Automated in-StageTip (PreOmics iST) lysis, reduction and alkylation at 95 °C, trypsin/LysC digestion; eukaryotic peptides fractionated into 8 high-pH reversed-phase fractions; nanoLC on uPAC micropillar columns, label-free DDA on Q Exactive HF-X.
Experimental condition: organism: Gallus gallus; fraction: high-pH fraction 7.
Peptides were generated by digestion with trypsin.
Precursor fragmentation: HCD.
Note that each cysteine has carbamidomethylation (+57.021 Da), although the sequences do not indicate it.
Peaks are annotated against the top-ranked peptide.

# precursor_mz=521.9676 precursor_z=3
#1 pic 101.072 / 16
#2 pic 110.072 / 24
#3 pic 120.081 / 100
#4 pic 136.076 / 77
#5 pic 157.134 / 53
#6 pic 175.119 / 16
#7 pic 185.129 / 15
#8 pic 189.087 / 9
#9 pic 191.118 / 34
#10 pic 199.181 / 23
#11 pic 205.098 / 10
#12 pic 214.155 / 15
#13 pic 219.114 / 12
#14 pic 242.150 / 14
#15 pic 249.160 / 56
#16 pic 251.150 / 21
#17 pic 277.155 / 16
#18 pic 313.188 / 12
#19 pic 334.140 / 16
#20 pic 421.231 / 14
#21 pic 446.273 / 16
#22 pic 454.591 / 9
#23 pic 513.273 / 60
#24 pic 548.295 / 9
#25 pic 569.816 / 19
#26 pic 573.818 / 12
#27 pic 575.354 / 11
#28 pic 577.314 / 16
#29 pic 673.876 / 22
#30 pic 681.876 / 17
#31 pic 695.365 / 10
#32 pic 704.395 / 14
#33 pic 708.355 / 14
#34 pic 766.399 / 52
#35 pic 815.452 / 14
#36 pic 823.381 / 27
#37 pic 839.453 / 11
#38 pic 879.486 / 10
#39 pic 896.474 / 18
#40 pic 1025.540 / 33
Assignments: 175.119: y1 | 575.354: y5 | 704.395: y6 | 421.231: y7++ | 1025.540: y9 | 513.273: y9++ | 569.816: y10++ | 185.129: b2 | 313.188: b3 | 681.876: y12-NH3++ | 157.134: a2 | 101.072: Q immonium | 110.072: H immonium
Plausible peptides:
1. AIQILPSHELVSTR (prob. 99%)
Mods: none; Formula: C69H118N20O21; Explained intensity: 32%; Bonds covered: 8 of 13; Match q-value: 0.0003; Source protein: 1-phosphatidylinositol 3-phosphate 5-kinase (PIKFYVE, A0A8V0ZMK1); Species: Gallus gallus